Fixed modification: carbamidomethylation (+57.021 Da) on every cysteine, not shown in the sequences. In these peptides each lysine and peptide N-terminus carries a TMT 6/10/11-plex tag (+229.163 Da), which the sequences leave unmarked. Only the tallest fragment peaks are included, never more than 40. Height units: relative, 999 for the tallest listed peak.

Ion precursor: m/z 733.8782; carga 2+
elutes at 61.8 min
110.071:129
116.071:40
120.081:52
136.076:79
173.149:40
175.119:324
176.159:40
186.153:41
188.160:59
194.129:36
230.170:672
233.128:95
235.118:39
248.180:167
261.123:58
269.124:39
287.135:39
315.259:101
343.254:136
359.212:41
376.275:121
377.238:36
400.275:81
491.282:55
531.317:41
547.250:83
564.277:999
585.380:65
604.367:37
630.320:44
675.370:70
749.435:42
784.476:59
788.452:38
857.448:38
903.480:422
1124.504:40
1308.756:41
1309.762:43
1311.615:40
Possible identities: {"LGMGSLDPYER": 0.99}
Elemental formula: C61[13C]4H104N15[15N]O20S | Measured neutral mass: 1465.742 Da
Assigned peaks: {"imm. Y": 136.076, "y(1)": 175.119, "cleaved tag": 230.170, "PY-CO internal": 233.128, "PY internal": 261.123, "y(2)-NH3": 287.135, "a(1)": 315.259, "b(1)": 343.254, "b(2)": 400.275, "b(3)": 531.317, "y(4)-NH3": 547.250, "y(4)": 564.277, "b(5)": 675.370, "b(6)": 788.452, "b(7)": 903.480, "y(10)": 1124.504}

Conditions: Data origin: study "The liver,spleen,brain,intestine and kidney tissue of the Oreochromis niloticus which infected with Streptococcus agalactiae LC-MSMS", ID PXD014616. organism=Oreochromis niloticus niloticus. Tissue lysis in urea/SDS, reduction, alkylation, trypsin digestion, TMT labelling, pooling, high-pH reversed-phase fractionation, then nanoLC C18 with Q Exactive MS/MS (m/z 350-1300). Sample conditions: fraction: 10. Enzyme used for proteolysis: trypsin. Run on Q Exactive, fragmented with HCD.